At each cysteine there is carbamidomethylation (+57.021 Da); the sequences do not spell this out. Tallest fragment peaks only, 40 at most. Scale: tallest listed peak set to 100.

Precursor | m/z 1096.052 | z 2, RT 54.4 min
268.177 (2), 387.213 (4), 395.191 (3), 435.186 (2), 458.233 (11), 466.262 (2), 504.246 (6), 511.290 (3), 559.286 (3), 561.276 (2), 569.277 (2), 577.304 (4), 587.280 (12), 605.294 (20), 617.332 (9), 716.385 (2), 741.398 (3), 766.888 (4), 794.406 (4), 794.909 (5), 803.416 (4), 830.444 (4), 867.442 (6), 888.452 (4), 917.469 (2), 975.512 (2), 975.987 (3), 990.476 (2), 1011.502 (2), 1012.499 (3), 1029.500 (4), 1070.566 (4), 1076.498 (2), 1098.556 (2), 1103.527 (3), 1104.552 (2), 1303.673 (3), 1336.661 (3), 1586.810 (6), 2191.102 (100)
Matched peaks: 504.25 y4; 617.33 y5; 716.39 y6; 830.44 y7; 917.47 y8; 1103.53 y9; 1303.67 y11; 1586.81 y14; 867.44 y15^2; 458.23 b5; 605.29 b6; 888.45 b9; 587.28 b6-H2O; 1070.57 b11-H2O; 577.30 a6; 2191.10 precursor
Best match: AVAESFPVSTVWSNVIEAER [90%]
PTMs: none; Share of listed intensity explained: 74%; Backbone bonds with an ion: 9 of 19; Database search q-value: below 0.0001; Protein match: Zinc-dependent metalloprotease, MMP subfamily 2 (CCNA_03467, A0A0H3CF07); Protein's organism: Caulobacter vibrioides

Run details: Organism of origin: Caulobacter vibrioides NA1000. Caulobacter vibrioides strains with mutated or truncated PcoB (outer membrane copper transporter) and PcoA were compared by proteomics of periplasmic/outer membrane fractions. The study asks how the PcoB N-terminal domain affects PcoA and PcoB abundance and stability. Recorded for this sample: strain: NA1000; medium: PYE. Proteolysis was carried out with trypsin. The peptides were measured on timsTOF Pro.